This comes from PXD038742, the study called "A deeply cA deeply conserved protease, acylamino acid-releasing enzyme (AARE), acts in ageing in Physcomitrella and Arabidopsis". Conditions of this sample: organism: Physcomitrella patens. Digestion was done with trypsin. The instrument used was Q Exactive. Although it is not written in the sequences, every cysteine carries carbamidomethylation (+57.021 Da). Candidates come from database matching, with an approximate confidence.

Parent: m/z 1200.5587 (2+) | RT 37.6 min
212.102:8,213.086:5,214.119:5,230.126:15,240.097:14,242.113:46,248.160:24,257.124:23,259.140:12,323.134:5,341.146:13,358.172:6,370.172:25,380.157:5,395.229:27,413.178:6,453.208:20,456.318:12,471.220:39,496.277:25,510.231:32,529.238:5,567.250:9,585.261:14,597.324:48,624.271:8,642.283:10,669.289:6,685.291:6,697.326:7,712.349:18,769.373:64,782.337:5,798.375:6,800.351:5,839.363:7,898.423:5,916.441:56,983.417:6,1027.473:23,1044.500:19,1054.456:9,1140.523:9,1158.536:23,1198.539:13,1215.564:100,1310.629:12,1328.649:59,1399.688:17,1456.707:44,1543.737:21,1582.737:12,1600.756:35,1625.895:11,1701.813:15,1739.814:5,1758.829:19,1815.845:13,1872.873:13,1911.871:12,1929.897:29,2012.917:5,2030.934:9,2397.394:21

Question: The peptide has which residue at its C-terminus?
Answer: Lysine (K)

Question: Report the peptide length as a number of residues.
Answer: A total of 25 residues.

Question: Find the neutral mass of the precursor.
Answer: M = (m/z − 1.00728) × 2 = 2399.103 Da.

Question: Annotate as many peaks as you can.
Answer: 214.119 is a2 | 242.113 is b2 | 248.160 is y2 | 257.124 is internal QQ | 358.172 is internal QQT | 370.172 is b3 | 395.229 is y3 | 453.208 is b4-H2O | 471.220 is b4 | 496.277 is y4 | 510.231 is b5-H2O | 567.250 is b6-H2O | 585.261 is b6 | 597.324 is y5 | 624.271 is b7-H2O | 642.283 is b7 | 712.349 is y6 | 769.373 is y7 | 782.337 is b9-H2O | 800.351 is b9 | 839.363 is b10-H2O | 898.423 is y8-H2O | 916.441 is y8 | 983.417 is b12-H2O | 1027.473 is y9-NH3 | 1044.500 is y9 | 1054.456 is b13-H2O | 1140.523 is y10-H2O | 1158.536 is y10 | 1198.539 is y11-NH3 | 1215.564 is y11 | 1310.629 is y12-H2O | 1328.649 is y12 | 1399.688 is y13 | 1456.707 is y14 | 1543.737 is y15 | 1582.737 is y16-H2O | 1600.756 is y16 | 1701.813 is y17 | 1758.829 is y18 | 1815.845 is y19 | 1872.873 is y20 | 1911.871 is y21-H2O | 1929.897 is y21 | 2012.917 is y22-H2O | 2030.934 is y22

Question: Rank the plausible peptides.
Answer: [+42.0106]-AQQTGGGGTGSGALGNQFGDTTFTK 99%